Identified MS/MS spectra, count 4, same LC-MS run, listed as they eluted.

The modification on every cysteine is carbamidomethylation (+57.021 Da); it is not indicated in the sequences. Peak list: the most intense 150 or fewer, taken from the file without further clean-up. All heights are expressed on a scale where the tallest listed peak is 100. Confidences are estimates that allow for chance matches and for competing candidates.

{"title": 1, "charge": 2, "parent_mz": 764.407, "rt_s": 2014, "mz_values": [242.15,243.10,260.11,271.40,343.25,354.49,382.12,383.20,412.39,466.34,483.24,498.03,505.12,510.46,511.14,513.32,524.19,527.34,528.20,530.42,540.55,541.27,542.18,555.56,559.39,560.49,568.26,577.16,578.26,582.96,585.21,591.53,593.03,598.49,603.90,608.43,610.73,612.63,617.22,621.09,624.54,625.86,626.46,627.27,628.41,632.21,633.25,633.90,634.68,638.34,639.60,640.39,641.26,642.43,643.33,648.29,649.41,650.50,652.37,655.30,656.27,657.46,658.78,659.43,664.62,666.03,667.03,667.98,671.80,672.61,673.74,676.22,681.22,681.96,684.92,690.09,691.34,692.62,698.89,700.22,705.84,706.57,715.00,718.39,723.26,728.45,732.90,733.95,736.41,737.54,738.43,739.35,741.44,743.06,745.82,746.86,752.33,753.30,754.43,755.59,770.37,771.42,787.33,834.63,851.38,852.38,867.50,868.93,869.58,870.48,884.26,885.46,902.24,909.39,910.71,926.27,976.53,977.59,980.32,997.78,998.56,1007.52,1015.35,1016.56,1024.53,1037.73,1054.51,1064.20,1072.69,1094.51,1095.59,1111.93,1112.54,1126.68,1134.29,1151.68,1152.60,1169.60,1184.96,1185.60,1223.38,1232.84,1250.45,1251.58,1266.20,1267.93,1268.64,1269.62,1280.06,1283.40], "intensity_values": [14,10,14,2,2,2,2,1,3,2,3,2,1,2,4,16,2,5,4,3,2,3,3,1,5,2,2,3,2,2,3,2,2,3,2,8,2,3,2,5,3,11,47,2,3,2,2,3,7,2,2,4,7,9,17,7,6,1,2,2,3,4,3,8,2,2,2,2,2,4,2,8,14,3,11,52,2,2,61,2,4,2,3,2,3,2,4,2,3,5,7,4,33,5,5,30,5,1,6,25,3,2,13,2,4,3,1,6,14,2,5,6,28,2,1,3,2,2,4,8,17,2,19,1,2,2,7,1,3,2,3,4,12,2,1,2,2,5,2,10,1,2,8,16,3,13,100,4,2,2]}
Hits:
* VDKGLLDQENGVQL, 0.99
Backbone bonds with an ion: 10 of 13; Neutral mass: 1526.799 Da; Residues whose order the peaks leave open: V1-K3, G4-L5
Ion assignments:
ion	m/z
y2-18	242.15
y2	260.11
b5	513.32
y5	530.42
b6-18	608.43
b6	626.46
b6 M+1	627.27
y6	659.43
b13-18(2+)	690.09
b13(2+)	698.89
b7	741.44
precursor-18(2+)	755.59
y7-17	770.37
y7	787.33
b8-18	851.38
b8	869.58
b8 M+1	870.48
b9	998.56
b10-17	1095.59
b10	1112.54
b11-17	1152.60
b11	1169.60
y11	1185.60
b12-17	1251.58
b12	1268.64
b12 M+1	1269.62

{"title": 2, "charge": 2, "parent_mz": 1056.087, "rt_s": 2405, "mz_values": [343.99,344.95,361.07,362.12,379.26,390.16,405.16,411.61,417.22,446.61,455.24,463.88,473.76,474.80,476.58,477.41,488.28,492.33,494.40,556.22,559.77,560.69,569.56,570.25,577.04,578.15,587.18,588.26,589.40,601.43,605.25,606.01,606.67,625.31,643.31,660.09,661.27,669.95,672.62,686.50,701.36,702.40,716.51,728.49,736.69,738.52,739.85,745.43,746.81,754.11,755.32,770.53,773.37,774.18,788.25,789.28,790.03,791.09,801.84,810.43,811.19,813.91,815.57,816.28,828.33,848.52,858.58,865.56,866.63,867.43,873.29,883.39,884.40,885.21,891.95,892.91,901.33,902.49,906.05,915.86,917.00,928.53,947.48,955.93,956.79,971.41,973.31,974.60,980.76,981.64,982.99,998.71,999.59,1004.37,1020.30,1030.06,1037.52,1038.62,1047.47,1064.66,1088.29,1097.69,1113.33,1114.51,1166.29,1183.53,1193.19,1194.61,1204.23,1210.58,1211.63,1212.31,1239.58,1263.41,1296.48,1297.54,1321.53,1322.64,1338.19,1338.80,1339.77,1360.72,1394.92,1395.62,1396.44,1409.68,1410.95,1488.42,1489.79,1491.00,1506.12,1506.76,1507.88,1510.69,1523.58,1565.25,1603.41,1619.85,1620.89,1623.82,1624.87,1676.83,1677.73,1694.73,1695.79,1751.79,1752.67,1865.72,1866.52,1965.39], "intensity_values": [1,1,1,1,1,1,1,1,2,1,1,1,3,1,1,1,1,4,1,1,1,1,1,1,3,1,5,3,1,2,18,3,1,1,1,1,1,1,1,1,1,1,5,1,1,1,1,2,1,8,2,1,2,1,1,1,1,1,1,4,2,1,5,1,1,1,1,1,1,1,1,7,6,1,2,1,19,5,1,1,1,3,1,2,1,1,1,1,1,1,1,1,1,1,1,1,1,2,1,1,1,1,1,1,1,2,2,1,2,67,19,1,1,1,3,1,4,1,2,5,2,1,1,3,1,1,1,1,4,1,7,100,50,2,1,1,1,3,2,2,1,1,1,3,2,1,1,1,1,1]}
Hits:
* LSQYLPAQPGQIVDLAGNVK, 0.99
Backbone bonds with an ion: 11 of 19; Neutral mass: 2110.159 Da; Residues whose order the peaks leave open: L1-Q3, P6-A7, P9-Q11, G17-K20
Ion assignments:
ion	m/z
b4	492.33
b5-18	587.18
y6	601.43
b5	605.25
y7	716.51
y15(2+)	754.11
b7	773.37
b7 M+1	774.18
y16(2+)	810.43
y8	815.57
b8-18	883.39
y17(2+)	891.95
b8	901.33
b8 M+1	902.49
y9	928.53
y12	1210.58
y12 M+1	1211.63
b12	1296.48
b12 M+1	1297.54
y13-17	1321.53
y13-17 M+1	1322.64
y13	1338.80
y13 M+1	1339.77
b13	1395.62
b13 M+1	1396.44
y15-17	1489.79
y15	1506.76
y15 M+1	1507.88
y16	1619.85
y16 M+1	1620.89
b15	1623.82
b15 M+1	1624.87
b16	1694.73
b16 M+1	1695.79

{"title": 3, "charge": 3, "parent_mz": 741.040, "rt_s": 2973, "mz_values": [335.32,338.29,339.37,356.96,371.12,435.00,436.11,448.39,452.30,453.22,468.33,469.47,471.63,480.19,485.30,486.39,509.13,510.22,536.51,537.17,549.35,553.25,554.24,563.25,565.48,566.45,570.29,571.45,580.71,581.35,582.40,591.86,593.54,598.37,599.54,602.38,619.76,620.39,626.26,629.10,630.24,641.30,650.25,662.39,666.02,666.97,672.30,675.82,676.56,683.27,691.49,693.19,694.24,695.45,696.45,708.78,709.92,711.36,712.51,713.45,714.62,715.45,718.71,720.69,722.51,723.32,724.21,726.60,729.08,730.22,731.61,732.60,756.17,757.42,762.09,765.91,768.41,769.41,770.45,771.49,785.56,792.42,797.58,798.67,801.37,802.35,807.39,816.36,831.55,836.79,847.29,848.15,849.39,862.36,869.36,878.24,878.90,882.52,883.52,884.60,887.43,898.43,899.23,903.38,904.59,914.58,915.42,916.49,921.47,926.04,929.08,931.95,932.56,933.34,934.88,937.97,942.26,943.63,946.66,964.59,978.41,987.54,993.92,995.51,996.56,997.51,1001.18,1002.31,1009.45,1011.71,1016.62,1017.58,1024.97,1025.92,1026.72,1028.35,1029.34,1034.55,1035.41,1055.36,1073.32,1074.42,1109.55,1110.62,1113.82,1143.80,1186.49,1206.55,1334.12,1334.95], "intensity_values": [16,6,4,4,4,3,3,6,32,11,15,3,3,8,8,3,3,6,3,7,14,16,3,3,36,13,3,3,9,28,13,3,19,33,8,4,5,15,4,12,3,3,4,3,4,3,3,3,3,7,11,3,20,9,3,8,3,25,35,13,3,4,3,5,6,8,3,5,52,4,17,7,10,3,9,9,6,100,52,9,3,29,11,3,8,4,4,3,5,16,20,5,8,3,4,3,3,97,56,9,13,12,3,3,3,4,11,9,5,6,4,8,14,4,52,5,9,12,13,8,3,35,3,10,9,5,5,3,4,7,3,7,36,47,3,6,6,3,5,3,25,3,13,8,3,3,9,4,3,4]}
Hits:
* TQVQDALDAMIADGTAATISTK, 0.99
Backbone bonds with an ion: 11 of 21; Neutral mass: 2220.098 Da; Residues whose order the peaks leave open: T1-M10, T21-K22
Ion assignments:
ion	m/z
y3	335.32
y4	448.39
y5	549.35
y6	620.39
y7	691.49
b15(2+)	765.91
y8	792.42
b16(2+)	801.37
b17(2+)	836.79
y9	849.39
b18(2+)	887.43
b19-18(2+)	934.88
y10	964.59
b20(2+)	987.54
b10	1073.32
b10 M+1	1074.42
b11	1186.49

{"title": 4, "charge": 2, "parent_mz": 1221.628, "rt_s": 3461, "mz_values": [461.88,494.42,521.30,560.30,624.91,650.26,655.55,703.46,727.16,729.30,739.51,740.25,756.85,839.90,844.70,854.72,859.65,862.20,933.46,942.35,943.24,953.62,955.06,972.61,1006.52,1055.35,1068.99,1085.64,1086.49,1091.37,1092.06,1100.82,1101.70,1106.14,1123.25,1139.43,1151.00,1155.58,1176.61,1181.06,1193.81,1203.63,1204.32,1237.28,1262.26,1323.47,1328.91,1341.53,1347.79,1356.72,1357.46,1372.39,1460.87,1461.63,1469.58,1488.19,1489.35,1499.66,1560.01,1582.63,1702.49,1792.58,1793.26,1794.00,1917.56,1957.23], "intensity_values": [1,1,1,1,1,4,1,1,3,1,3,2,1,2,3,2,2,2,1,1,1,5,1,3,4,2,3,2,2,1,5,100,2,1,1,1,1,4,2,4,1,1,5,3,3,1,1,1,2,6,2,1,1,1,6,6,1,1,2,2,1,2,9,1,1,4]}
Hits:
* LQPM[Oxidation]YPLLIQQFVDDYNLSK selected as M+1, 0.85
* none of these, 0.15
Backbone bonds with an ion: 6 of 19; Taxon: Anaerotignum neopropionicum; Neutral mass: 2441.241 Da (M+1 peak); Residues whose order the peaks leave open: L1-Y5, P6-L8, Q10-F12, D15-K20
Ion assignments:
ion	m/z
y6	739.51
y7	854.72
y8	953.62
b8	972.61
y9 or y18(2+)	1100.82
y11	1356.72
y15	1793.26

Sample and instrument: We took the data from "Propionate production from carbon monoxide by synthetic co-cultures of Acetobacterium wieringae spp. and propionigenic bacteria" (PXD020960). Species in the dataset: Acetobacterium wieringae and Anaerotignum neopropionicum DSM 3847. Experimental condition: strain: Acetobacterium wieringae strain JM + Anaerotignum neopropionicum DSM 3847; material: cell pellet; treatment: carbon monoxide with 20 mM acetate; medium: basal medium with 1 mM formate, 0.1 g/L yeast extract, 20 mM acetate, CO/N2/CO2 (50:30:20) headspace; time: day 15; extract: SDS lysate, in-gel trypsin digest; fraction: gel slice 3. Digestion enzyme: trypsin. Setup: LTQ Orbitrap, CID. Low-resolution MS/MS; allow 0.5 m/z on fragment masses.